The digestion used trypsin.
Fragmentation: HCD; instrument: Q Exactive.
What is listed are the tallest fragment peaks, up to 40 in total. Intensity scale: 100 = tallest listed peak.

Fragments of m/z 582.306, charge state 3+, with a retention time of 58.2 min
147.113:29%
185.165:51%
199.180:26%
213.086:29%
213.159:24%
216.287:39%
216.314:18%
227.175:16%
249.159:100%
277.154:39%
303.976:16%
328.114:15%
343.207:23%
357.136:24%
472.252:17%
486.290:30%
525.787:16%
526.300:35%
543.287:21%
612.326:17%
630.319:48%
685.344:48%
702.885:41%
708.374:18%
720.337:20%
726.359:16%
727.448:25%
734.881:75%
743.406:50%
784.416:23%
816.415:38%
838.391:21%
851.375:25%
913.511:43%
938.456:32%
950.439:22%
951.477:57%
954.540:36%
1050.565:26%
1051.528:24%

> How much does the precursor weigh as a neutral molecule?
The value is 1743.896 Da, the product of (m/z − 1.00728) and 3.

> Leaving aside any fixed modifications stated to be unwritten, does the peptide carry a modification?
Yes, this peptide carries oxidation on M4.

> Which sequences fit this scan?
IYVM(+15.99)ATHGILSAEAPR
Confidence in the match: 0.99

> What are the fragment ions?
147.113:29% [?]
185.165:51% [?]
199.180:26% [int. IL-CO]
213.086:29% [?]
213.159:24% [?]
216.287:39% [?]
216.314:18% [?]
227.175:16% [int. IL]
249.159:100% [a2]
277.154:39% [b2]
303.976:16% [?]
328.114:15% [?]
343.207:23% [y3]
357.136:24% [?]
472.252:17% [y4]
486.290:30% [?]
525.787:16% [y10^2+]
526.300:35% [?]
543.287:21% [y5]
612.326:17% [?]
630.319:48% [y6]
685.344:48% [y13^2+]
702.885:41% [y14-CH4SO^2+]
708.374:18% [?]
720.337:20% [?]
726.359:16% [y14-NH3^2+]
727.448:25% [?]
734.881:75% [y14^2+]
743.406:50% [y7]
784.416:23% [y15-CH4SO^2+]
816.415:38% [y15^2+]
838.391:21% [?]
851.375:25% [?]
913.511:43% [y9]
938.456:32% [?]
950.439:22% [?]
951.477:57% [?]
954.540:36% [?]
1050.565:26% [y10]
1051.528:24% [?]

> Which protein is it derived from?
Phosphoribosyl pyrophosphate synthase-associated protein 1 (PRPSAP1, Q08DW2), residues 280 to 295.